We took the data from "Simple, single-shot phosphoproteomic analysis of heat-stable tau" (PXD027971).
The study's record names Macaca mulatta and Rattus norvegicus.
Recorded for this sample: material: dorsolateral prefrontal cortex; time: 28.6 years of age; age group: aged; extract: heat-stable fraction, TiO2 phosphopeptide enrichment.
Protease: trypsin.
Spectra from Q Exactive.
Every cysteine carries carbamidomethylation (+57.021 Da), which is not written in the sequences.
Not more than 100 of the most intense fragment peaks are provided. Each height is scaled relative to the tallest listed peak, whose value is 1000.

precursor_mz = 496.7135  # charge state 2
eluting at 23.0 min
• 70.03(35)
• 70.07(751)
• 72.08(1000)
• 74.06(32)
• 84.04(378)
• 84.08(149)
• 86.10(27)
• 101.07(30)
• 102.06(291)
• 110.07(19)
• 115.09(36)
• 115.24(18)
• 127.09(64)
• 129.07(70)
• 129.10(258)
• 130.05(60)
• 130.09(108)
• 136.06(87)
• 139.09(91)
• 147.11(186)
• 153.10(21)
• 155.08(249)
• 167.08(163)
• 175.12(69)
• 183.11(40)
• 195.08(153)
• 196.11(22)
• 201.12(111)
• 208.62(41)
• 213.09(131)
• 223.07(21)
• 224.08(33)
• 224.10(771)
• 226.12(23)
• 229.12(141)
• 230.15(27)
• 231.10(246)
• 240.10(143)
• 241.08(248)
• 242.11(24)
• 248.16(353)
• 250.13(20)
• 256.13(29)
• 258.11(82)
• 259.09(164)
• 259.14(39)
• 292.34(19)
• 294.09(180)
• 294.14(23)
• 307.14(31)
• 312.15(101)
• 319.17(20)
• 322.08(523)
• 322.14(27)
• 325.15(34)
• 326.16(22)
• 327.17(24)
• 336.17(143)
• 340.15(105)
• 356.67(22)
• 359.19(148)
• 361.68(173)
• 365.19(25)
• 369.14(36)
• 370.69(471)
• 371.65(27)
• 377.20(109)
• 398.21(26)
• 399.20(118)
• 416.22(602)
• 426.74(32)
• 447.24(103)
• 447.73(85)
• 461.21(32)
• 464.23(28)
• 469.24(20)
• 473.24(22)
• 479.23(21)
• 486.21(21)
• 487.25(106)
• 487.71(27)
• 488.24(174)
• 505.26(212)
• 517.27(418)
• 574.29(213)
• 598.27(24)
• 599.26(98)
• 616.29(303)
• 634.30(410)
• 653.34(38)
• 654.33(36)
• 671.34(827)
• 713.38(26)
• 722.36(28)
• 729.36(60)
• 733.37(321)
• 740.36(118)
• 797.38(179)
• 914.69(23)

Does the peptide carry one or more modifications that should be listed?
Reportable modification: yes; phosphorylation on S3.

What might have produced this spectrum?
PGS(ph)PGTPGSR
Probability: 99%
Not ruled out: nothing close

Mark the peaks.
70.07: imm P, 74.06: imm T, 127.09: a2+, 155.08: b2+, 175.12: y1+, 224.10: b3-H3PO4+, 242.11: int. PGS, 250.13: y5-H2O++, 256.13: int. PGT, 259.14: y5++, 294.09: a3+, 319.17: y3+, 322.08: b3+, 327.17: y7-H2O++, 336.17: y7++, 370.69: y8-H3PO4++, 398.21: y4-H2O+, 399.20: y4-NH3+, 416.22: y4+, 479.23: b6-H3PO4+, 487.71: precursor-H2O++, 517.27: y5+, 574.29: y6+, 653.34: y7-H2O+, 671.34: y7+, 740.36: y8-H3PO4+, 797.38: y9-H3PO4+

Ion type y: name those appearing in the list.
y1, y3, y4, y5, y6 and y7.

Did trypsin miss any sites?
No missed cleavages.

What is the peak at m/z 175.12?
m/z 175.12 is y1+: the last residue (R), charge 1+.

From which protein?
Microtubule-associated protein tau (MAPT, P57786, Macaca mulatta), residues 218 to 227 (other genes whose proteins hold it: 3).